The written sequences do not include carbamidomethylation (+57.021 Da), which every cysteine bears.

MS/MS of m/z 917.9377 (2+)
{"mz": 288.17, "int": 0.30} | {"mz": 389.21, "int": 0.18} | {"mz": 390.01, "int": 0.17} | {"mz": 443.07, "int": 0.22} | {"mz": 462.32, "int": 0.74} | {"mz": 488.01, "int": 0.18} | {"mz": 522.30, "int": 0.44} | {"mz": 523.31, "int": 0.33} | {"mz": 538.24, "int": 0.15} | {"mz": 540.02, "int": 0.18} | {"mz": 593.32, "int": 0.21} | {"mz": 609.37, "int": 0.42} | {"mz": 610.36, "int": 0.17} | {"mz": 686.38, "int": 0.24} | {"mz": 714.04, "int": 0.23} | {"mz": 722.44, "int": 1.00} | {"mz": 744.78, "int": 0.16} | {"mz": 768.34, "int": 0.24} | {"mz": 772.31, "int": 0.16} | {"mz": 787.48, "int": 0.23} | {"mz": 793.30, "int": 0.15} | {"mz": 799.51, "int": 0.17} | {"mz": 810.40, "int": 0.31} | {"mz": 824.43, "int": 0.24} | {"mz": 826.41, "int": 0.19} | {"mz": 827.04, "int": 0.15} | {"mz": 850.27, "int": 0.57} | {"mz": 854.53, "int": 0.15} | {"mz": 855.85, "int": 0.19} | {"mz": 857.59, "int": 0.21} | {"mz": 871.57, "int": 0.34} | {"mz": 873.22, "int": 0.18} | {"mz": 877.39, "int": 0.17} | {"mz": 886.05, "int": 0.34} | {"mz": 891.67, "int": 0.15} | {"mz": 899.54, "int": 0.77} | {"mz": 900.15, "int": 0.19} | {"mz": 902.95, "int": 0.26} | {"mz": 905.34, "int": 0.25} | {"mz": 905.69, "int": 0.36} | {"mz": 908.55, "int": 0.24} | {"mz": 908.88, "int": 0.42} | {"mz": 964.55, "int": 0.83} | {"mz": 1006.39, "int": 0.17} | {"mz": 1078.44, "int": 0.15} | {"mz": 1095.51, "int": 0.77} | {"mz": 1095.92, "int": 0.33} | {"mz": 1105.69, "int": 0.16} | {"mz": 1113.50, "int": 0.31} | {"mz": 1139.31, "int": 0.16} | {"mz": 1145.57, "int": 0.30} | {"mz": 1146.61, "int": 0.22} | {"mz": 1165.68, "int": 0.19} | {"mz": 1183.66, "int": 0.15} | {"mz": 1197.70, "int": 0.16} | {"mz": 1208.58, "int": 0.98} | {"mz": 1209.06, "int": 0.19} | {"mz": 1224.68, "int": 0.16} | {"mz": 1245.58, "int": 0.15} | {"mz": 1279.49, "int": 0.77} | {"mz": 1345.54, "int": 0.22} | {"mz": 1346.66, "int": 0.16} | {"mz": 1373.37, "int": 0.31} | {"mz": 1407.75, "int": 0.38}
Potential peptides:
- EVAQQALMNQEMSISR	99%
Molecular formula: C74H127N23O27S2
Explained intensity: 45%
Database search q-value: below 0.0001
From protein: Cilia- and flagella-associated protein 36 (AB1Y20_014720, A0AB34IDY0)
Taxon: Prymnesium parvum
Measured neutral mass: 1833.861 Da
What each peak is: y4 at 462.32, b5-H2O at 538.24, y5 at 593.32, b6-H2O at 609.37, y6 at 722.44, y13 2+ at 768.34, y7 at 850.27, b8-NH3 at 854.53, b8 at 871.57, precursor-H2O 2+ at 908.88, y8 at 964.55, y9-NH3 at 1078.44, y9 at 1095.51, b10 at 1113.50, y10 at 1208.58, b11-H2O at 1224.68, y11 at 1279.49, y12 at 1407.75

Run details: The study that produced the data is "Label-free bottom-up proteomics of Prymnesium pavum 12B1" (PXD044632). In terms of species, the sample is from Prymnesium parvum. Recorded for this sample: strain: 12B1; material: lyophilized cell pellet; extract: tryptic peptides (urea/SDS lysate). Enzyme: trypsin. Mass spectrometer: Orbitrap Fusion. Fragmentation method: CID. The fragment scans are low resolution (about ±0.5 m/z).